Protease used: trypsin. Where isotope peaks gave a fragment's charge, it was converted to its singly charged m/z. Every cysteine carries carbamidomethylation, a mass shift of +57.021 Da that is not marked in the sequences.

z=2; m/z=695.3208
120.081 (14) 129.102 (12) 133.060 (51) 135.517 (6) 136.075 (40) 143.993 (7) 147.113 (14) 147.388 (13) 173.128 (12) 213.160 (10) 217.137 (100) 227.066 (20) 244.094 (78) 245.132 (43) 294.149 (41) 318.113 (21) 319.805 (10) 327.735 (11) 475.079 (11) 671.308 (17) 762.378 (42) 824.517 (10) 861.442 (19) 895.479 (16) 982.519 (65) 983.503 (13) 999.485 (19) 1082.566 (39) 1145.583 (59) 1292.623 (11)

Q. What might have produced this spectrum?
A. DQFTNLDYVM[Oxidation]K
Assignment confidence: very strong

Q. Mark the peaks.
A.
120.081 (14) [F immonium] 129.102 (12) [y1-H2O] 133.060 (51) [none] 135.517 (6) [none] 136.075 (40) [Y immonium] 143.993 (7) [none] 147.113 (14) [y1] 147.388 (13) [none] 173.128 (12) [none] 213.160 (10) [none] 217.137 (100) [none] 227.066 (20) [b2-NH3] 244.094 (78) [b2] 245.132 (43) [none] 294.149 (41) [y2] 318.113 (21) [none] 319.805 (10) [none] 327.735 (11) [none] 475.079 (11) [none] 671.308 (17) [y5] 762.378 (42) [none] 824.517 (10) [none] 861.442 (19) [none] 895.479 (16) [none] 982.519 (65) [none] 983.503 (13) [none] 999.485 (19) [y8] 1082.566 (39) [none] 1145.583 (59) [none] 1292.623 (11) [none]

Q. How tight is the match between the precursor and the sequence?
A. Referenced to the computed m/z of 695.3214, the error is -0.8 ppm.